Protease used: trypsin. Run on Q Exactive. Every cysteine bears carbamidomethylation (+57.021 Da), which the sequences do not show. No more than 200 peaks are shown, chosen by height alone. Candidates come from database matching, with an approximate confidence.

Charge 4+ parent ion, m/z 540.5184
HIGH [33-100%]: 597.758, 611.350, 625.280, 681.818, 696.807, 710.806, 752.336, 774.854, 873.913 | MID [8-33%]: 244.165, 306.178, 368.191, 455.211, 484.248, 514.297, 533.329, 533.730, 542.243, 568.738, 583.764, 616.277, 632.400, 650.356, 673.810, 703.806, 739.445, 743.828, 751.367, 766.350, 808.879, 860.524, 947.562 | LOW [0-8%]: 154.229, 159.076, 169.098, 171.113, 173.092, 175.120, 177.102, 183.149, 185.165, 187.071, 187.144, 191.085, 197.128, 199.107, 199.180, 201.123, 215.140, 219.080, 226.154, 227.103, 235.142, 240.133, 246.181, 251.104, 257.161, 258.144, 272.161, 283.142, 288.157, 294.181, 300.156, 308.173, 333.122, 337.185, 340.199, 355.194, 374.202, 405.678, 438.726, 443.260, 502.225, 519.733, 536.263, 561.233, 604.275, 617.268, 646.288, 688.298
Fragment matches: 774.854 -> b15^2, 611.350 -> y6, 873.913 -> y17^2, 751.367 -> y14^2, 306.178 -> y6^2, 514.297 -> y5, 368.191 -> internal PAAQ, 244.165 -> y2, 739.445 -> y7, 443.260 -> y4, 355.194 -> y3-17, 187.071 -> b2, 300.156 -> b3, 536.263 -> parent-17^4, 240.133 -> internal PAA, 159.076 -> a2, 226.154 -> y2-18, 272.161 -> a3
Best candidate: GEILGGMAAVEQPEKPAAQPK with a calcium ion in place of two protons (+37.947 Da); the site is not settled - 0.40
Neutral mass: 2158.044 Da